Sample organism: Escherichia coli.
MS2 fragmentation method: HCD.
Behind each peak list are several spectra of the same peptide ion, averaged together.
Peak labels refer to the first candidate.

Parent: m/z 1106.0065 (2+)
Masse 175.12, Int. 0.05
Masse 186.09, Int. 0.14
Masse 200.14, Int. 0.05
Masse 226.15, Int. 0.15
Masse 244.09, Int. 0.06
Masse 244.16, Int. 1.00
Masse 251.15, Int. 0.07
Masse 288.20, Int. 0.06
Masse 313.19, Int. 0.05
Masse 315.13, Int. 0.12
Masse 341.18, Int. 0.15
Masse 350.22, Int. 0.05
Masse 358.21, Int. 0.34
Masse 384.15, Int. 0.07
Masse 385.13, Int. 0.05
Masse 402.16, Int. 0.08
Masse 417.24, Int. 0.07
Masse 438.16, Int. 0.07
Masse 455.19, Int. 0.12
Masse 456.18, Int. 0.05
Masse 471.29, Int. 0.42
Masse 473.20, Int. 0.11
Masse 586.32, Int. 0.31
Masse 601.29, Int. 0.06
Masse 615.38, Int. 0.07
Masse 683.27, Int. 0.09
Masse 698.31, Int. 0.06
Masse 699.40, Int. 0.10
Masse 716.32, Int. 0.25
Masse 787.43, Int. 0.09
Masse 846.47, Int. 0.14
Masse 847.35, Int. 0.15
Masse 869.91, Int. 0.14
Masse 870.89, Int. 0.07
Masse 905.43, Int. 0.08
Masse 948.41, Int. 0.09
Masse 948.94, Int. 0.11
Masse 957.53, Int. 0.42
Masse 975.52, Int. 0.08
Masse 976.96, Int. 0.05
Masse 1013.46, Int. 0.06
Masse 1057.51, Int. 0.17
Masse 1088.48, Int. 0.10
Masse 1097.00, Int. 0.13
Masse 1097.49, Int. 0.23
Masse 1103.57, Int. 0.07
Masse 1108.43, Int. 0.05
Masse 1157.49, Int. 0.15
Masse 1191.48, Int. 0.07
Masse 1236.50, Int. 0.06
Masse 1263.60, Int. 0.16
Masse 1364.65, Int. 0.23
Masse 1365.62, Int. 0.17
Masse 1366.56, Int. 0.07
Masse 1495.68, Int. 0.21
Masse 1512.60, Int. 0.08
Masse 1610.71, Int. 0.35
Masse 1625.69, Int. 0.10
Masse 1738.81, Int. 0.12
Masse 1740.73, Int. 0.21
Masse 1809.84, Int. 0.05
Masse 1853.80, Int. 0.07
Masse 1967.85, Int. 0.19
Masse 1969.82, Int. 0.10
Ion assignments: 244.16 is y2, 358.21 is y3, 471.29 is y4, 586.32 is y5, 699.40 is y6, 846.47 is y7, 975.52 is y8, 1103.57 is y9, 1263.60 is y10, 1364.65 is y11, 1495.68 is y12, 1610.71 is y13, 1738.81 is y14, 869.91 is y14(2+), 1809.84 is y15, 905.43 is y15(2+), 948.94 is y16(2+), 1013.46 is y17(2+), 186.09 is b2, 315.13 is b3, 473.20 is b5, 601.29 is b6, 716.32 is b7, 948.41 is b9, 1108.43 is b10, 1236.50 is b11, 683.27 is b12(2+), 1512.60 is b13, 1625.69 is b14, 1740.73 is b15, 1853.80 is b16, 1967.85 is b17, 226.15 is y2-H2O, 341.18 is y3-NH3, 384.15 is b4-H2O, 385.13 is b4-NH3, 455.19 is b5-H2O, 456.18 is b5-NH3, 698.31 is b7-H2O, 1097.00 is precursor-H2O(2+), 1097.49 is precursor-NH3(2+), 200.14 is internal-AK, 244.09 is internal-NE, 402.16 is internal-NESA
Top candidate: ANESAKDMTC[+57.0215]QEFIDLNPK
Assignment confidence: firm, 99%
Mods: carbamidomethylation on C10 | Elemental formula: C92H147N25O34S2 | Share of listed intensity explained: 77% | Cleavages seen: 16 of 18 | Source protein: Acid stress chaperone HdeB (hdeB, P0AET2) | Position in protein: 30-48